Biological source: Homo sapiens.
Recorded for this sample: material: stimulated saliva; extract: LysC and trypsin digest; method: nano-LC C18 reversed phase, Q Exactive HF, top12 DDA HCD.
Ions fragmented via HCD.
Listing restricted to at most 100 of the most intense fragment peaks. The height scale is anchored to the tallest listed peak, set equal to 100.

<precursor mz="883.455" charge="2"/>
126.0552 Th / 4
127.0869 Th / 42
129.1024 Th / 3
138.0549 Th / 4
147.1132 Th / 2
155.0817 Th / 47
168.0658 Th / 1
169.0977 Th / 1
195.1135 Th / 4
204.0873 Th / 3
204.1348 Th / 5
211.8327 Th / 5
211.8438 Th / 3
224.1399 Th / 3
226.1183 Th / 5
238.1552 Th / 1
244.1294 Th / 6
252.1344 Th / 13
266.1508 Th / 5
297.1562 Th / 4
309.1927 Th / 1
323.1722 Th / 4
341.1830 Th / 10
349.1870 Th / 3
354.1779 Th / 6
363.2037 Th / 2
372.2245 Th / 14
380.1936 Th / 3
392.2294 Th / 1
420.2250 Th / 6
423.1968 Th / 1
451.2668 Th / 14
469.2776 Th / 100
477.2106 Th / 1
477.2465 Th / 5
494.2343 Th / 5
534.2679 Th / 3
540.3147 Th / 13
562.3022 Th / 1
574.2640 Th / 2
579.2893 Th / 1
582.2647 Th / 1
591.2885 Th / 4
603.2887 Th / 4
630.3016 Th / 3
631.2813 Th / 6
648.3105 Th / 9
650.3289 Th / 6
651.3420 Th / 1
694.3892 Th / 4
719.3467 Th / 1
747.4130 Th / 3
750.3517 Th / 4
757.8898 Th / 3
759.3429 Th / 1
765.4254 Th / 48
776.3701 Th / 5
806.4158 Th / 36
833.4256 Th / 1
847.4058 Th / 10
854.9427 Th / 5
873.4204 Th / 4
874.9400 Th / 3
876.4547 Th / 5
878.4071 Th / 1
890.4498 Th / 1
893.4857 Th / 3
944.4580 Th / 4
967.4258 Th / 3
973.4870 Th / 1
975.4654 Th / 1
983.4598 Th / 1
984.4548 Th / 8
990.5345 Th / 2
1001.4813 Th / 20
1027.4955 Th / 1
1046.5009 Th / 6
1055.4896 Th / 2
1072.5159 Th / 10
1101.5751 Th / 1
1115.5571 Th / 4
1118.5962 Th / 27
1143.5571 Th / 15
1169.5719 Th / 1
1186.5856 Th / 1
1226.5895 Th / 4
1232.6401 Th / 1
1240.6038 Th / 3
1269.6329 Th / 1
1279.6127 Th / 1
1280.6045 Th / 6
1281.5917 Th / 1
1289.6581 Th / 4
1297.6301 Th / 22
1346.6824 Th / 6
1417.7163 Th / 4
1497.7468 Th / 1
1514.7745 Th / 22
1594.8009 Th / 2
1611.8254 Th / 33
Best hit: GPPPAGGNPQQPQAPPAGK, very strong, 99%
Modifications: none
Chemical formula: C77H120N24O24
Explained intensity: 80%
Cleavages seen: 15 of 18
Protein's organism: Homo sapiens
Order not shown by the fragments: P9-Q10, P12-Q13, P16-A17
Ion assignments: a2 at 127.0869, y1-H2O at 129.1024, y1 at 147.1132, b2 at 155.0817, int. PA at 169.0977, int. PP at 195.1135, y2 at 204.1348, a3 at 224.1399, int. PQ at 226.1183, b3 at 252.1344, int. PPA at 266.1508, int. PQA at 297.1562, int. PPAG at 323.1722, b4 at 349.1870, int. PQQ at 354.1779, int. PPPA at 363.2037, y4 at 372.2245, int. PPAGG at 380.1936, a5 at 392.2294, b5 at 420.2250, y5 at 469.2776, b6 at 477.2465, int. PPAGGN at 494.2343, b7 at 534.2679, y6 at 540.3147, int. PQAPPA at 562.3022, int. PQQPQ at 579.2893, b8-H2O at 630.3016, b8-NH3 at 631.2813, b8 at 648.3105, int. PQQPQA at 650.3289, y7-NH3 at 651.3420, y16++ at 757.8898, y8 at 765.4254, y17++ at 806.4158, y18++ at 854.9427, b10 at 873.4204, prec-NH3++ at 874.9400, y9-NH3 at 876.4547, y9 at 893.4857, a11 at 973.4870, b11-NH3 at 984.4548, b11 at 1001.4813, y11-NH3 at 1101.5751, y11 at 1118.5962, b13 at 1226.5895, y12 at 1232.6401, a14 at 1269.6329, b14-H2O at 1279.6127, b14-NH3 at 1280.6045, y13 at 1289.6581, b14 at 1297.6301, y14 at 1346.6824, y15 at 1417.7163, y16-NH3 at 1497.7468, y16 at 1514.7745, y17-NH3 at 1594.8009, y17 at 1611.8254